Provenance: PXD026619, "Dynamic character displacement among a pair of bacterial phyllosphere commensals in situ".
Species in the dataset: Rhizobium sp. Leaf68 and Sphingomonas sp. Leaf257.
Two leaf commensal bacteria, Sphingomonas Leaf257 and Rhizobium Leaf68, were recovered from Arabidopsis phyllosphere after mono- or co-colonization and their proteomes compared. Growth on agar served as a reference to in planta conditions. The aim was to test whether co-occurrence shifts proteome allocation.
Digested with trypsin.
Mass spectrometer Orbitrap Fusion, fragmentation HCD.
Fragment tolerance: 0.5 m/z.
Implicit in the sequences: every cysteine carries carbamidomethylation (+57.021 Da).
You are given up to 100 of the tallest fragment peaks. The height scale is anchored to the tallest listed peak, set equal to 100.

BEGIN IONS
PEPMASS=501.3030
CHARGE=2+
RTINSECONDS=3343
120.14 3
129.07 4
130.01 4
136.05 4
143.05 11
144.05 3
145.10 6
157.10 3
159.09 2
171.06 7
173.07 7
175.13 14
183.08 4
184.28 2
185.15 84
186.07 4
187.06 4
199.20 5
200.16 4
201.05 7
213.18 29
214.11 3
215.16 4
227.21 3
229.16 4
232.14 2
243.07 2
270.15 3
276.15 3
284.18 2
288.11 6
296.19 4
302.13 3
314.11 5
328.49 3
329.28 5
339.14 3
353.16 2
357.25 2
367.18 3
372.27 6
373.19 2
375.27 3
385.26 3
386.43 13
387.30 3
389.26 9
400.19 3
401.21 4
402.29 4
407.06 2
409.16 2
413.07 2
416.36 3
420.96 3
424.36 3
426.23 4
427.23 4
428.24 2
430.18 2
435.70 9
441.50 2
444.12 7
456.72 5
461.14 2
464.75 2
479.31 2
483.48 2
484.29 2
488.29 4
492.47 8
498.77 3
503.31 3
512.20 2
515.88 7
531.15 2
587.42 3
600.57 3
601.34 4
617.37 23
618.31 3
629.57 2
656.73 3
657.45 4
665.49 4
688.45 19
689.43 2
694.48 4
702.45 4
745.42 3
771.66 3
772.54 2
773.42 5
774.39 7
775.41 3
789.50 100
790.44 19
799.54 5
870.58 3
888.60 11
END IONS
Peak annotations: y7 (789.50) | a2 (185.15) | b2 (213.18) | y5 (617.37) | y7+i (790.44) | y6 (688.45) | y1 (175.13) | y7-H2O^2 (386.43) | y8 (888.60) | y8-H2O^2 (435.70) | y3 (389.26) | y3-NH3 (372.27) | b3-H2O (296.19) | y1-H2O (157.10) | y2 (276.15) | y5+i (618.31) | b4 (385.26) | y6+i (689.43)
Proposed sequence: IVTADILTR
ID confidence: 99%
Alternatives: n/a
Elemental formula: C44H80N12O14
Matched intensity: 54%
Backbone bonds with an ion: 7 of 8
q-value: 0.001
Source protein: Transporter (N4G62_09720, A0ABU5LQV7)
Measured neutral mass: 1000.591 Da
Residues the ladder does not order: D5-I6